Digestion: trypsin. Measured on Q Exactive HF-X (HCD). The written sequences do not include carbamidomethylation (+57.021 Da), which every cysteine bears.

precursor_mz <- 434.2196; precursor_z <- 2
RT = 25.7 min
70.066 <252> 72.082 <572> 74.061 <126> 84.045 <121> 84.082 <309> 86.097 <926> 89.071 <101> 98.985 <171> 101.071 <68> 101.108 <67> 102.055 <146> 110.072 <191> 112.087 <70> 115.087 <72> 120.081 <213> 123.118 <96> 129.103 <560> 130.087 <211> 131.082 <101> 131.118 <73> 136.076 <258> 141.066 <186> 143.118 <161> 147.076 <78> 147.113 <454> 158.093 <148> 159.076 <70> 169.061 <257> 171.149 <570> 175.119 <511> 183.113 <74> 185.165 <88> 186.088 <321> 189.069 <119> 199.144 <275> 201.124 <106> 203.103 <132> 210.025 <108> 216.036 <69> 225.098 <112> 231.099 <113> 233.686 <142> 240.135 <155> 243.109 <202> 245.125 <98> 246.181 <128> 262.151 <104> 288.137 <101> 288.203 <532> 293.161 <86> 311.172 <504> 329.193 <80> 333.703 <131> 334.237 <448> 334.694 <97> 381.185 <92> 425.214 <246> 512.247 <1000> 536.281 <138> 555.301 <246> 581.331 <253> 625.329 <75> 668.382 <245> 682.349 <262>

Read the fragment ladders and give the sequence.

The precursor appears at m/z 434.2196 with charge 2+; its neutral mass is 866.425 Da.

With water plus a proton (19.018) as the starting point, the y ladder from the C-terminus reads:
y1 175.119: +156.101 = R
y2 262.151: +87.032 = S
y3 425.214: +163.063 = Y
y4 512.247: +87.033 = S
y5 625.329: +113.082 = L/I
y6 682.349: +57.020 = G
Remainder from the last y ion to MH+: 185.08 = possibly A + N, or G + Q (order not shown)

b ions: N-terminus first, starting mass one proton (1.007):
b2 186.088: +185.081 = possibly A + N, or G + Q (order not shown)
b3 243.109: +57.021 = G

From these steps alone: [185.081]GLSYSR. Leu and Ile weigh the same, so both are written L.

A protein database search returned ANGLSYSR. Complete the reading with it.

Gap 185.081 -> AN (185.080)
Total: 866.425 Da calculated, 866.425 Da from the precursor.

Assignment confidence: secure, 99%
Assignments:
  175.119 y1+
  262.151 y2+
  425.214 y3+
  512.247 y4+
  625.329 y5+
  682.349 y6+
  186.088 b2+
  243.109 b3+
  245.125 y2-NH3+
  169.061 b2-NH3+
  225.098 b3-H2O+
  158.093 a2+
  86.097 immonium L/I
  112.087 immonium R-NH3
  136.076 immonium Y